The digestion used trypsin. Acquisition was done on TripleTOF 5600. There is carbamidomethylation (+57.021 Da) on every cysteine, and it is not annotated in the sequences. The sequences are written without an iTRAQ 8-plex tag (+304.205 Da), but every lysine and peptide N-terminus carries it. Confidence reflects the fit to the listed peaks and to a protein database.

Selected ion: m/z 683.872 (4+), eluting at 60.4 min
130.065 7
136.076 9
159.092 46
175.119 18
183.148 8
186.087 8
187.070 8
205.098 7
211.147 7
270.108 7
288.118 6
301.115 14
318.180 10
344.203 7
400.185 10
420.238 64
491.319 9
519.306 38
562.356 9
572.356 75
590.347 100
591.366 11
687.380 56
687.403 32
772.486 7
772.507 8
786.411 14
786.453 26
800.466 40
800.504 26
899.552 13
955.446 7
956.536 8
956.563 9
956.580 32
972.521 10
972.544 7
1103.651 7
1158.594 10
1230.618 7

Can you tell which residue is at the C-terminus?
Arginine, written R.

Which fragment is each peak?
159.092 = W immonium, 175.119 = y1, 186.087 = GQ internal, 187.070 = DA internal, 205.098 = GF internal, 270.108 = ATD-H2O internal, 288.118 = ATD internal, 301.115 = N(deam)GQ internal, 318.180 = GFL internal, 400.185 = VN(deam)GQ internal, 420.238 = b1, 491.319 = a2, 519.306 = b2, 562.356 = a3, 572.356 = y5, 590.347 = b3, 687.380 = y6, 687.403 = b4, 772.486 = a5, 786.453 = y7, 800.466 = b5, 899.552 = b6, 956.580 = b7, 972.521 = y8, 1103.651 = b8, 1158.594 = y10

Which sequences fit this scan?
DVAPLVGFLATDAGEWVN(deam)GQVIR
Confidence: firm, 99%
Alternative assignments: nothing close

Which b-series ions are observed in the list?
b1, b2, b3, b4, b5, b6, b7 and b8.

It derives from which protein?
Ketoreductase domain-containing protein (Ahy_A06g029270, A0A445CT02), residues 230 to 252; number of other genes with the same peptide: 1.

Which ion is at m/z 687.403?
Ion b4 is the peak at m/z 687.403: the first 4 residues (DVAP), charge 1+.

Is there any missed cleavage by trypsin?
Missed sites: 0.